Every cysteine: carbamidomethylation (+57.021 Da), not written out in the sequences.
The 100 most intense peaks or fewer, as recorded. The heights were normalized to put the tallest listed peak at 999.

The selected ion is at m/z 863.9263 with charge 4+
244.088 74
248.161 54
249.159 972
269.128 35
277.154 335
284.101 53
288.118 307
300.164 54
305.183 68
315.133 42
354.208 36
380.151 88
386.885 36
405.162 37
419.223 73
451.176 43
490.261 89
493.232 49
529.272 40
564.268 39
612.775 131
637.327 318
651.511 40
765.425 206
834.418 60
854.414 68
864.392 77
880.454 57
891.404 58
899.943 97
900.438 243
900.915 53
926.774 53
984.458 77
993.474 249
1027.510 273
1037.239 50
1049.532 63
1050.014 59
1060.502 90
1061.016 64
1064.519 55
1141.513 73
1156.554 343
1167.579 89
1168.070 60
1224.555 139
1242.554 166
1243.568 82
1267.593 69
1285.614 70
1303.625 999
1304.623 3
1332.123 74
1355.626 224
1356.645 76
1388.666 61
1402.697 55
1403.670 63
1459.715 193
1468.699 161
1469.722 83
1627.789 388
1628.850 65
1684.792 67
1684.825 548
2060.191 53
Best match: LYTDAINEAQTILWNGPAGVFEFDKFANGTK with a sodium ion in place of a proton (+21.982 Da) (unlocalised) [90%]
Source protein: Phosphoglycerate kinase (SMACR_03048, A0A8S8ZW14)
Position in protein: 323-353
Protein's organism: Sordaria macrospora
Matched peaks:
y2	248.161
y3	305.183
y4	419.223
y5	490.261
y6	637.327
y7	765.425
y8	880.454
y9	1027.510
y10	1156.554
y11	1303.625
y12	1402.697
y13	1459.715
y15	1627.789
y16	1684.825
y17 2+	899.943
y19 2+	1049.532
y25 2+	1388.666
b2	277.154
b4	493.232
b5	564.268
b10	1141.513
b11	1242.554
b12	1355.626
y11-H2O	1285.614
y16-NH3 2+	834.418
y18-NH3 2+	984.458
b11-H2O	1224.555
a2	249.159
internal-TDA	288.118
b11 isotope	1243.568
y11 isotope	1304.623

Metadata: Sample origin: Sordaria macrospora. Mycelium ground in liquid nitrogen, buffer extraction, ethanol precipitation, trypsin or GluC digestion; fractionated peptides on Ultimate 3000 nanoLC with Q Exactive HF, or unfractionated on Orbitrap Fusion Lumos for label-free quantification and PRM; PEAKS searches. Conditions of this sample: strain: R19027 (wild type); genotype: wild type; genome: PRJNA391581; material: mycelium; time: 7 days; medium: BMM liquid medium; method: trypsin digestion, pH 8. Enzyme: trypsin.